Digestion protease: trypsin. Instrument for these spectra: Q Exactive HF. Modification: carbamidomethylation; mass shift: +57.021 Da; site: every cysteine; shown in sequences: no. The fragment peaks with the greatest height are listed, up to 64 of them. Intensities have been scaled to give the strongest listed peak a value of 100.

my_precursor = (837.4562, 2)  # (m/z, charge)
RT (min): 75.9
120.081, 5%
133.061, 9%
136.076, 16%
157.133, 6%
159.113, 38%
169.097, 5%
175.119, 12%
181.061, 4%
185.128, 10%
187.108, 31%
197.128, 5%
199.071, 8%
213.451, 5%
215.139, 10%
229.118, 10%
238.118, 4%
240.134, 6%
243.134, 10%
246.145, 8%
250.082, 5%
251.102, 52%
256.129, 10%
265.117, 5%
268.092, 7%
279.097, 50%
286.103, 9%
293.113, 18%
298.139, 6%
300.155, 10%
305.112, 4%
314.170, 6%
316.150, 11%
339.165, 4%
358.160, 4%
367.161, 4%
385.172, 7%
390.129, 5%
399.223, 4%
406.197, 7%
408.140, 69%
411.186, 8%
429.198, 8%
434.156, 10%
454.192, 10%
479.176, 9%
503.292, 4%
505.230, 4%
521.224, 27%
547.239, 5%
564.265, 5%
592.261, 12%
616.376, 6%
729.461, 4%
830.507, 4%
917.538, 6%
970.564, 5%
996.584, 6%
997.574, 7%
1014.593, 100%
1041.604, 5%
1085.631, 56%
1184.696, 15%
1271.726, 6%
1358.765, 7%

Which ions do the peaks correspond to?
y1 +R 175.12, y4 +NTL 503.29, y5 +I 616.38, y6 +I 729.46, y7 +T 830.51, y8 +S 917.54, y9 +P 1014.59, y10 +A 1085.63, y11 +V 1184.70, y12 +S 1271.73, y13 +S 1358.77, b2 +SV 187.11, b3 +E 316.15, y9-H2O 996.58, y9-NH3 997.57, b2-H2O 169.10, b3-H2O 298.14, b4-H2O 385.17, a2 159.11, internal APS-H2O 238.12, internal APS 256.13, internal PSTI 399.22

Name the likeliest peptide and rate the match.
SVESSVAPSTIINTLR
How sure: near certain

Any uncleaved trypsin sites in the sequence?
None were missed.

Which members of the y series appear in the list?
y1, y4, y5, y6, y7, y8, y9, y10, y11, y12 and y13.

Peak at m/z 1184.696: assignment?
The peak at m/z 1184.696 belongs to y11, i.e. the last 11 residues (VAPSTIINTLR), charge 1+.

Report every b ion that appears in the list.
b2 and b3.